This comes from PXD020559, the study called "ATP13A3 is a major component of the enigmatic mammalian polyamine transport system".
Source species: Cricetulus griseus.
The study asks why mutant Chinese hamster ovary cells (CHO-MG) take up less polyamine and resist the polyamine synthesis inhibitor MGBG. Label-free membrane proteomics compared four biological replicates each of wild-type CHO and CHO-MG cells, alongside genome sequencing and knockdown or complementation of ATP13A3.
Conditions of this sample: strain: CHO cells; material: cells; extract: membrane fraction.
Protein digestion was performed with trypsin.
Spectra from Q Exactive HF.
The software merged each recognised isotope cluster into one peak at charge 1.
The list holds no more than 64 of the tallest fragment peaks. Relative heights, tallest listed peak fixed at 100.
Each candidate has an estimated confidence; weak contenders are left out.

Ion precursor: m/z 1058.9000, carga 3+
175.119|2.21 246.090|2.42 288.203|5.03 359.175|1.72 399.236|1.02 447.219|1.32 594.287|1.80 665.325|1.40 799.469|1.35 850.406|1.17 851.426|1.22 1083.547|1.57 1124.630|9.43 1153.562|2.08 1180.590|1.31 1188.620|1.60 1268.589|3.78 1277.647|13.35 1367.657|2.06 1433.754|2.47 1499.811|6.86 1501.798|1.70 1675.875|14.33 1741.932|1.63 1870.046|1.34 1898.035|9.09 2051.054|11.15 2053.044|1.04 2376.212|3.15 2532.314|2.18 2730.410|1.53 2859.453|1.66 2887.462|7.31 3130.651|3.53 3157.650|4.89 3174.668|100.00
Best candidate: VLTLSERPLDFLDLERPPPTPQNEEIR
Assignment confidence: highly likely, 90%
Modified residues: none; Elemental formula: C141H228N38O45; Precursor error: +1.9 ppm; Intensity explained: 85%; Backbone bonds with an ion: 10 of 26; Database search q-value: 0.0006; Precursor neutral mass: 3173.678 Da; Order taken from the database: V1-E6, P8-D10, F11-D13, L14-E15, P19-E25
Assigned peaks: p+ 3174.668; y14+ 1675.875; y11+ 1277.647; y17+ 2051.054; b10+ 1124.630; b16+ 1898.035; b25+ 2887.462; b13+ 1499.811; y2+ 288.203; y20+ 2376.212; y12+ 1433.754; y1+ 175.119; y21+ 2532.314; b15+ 1741.932; y20++ 1188.620; y9+ 1083.547; b7+ 799.469; a16+ 1870.046; y10+ 1180.590; y3-H2O+ 399.236